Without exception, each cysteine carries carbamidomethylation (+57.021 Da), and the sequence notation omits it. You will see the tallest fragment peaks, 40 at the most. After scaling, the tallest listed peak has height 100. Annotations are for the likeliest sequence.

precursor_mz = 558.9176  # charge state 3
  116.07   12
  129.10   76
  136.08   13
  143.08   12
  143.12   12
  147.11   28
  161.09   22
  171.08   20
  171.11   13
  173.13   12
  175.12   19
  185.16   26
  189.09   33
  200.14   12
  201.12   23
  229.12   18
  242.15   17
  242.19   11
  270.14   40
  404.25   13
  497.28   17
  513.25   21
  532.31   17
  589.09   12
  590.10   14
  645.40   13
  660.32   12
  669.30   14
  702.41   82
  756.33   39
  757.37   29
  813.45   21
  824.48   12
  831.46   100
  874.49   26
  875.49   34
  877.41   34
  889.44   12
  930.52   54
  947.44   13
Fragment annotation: 129.10 is a2; 136.08 is immonium Y; 175.12 is y1; 513.25 is y5; 660.32 is y6; 757.37 is y7
Likeliest peptide: GVVSDHCYPFSGHGR
Confidence: 0.90
PTMs: only the fixed ones; Monoisotopic mass: 1673.7369 Da; Error: -3.5 ppm; Protein match: Tubulointerstitial nephritis antigen like 1 (TINAGL1, E1B9H1); Species: Bos taurus; Measured neutral mass: 1673.731 Da

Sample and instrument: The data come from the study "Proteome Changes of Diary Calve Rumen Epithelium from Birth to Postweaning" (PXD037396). The origin of the sample is Bos taurus. Conditions of this sample: strain: Holstein; material: rumen epithelium. The protease here was trypsin. Peptides were fragmented with HCD and the spectra were recorded on Q Exactive HF.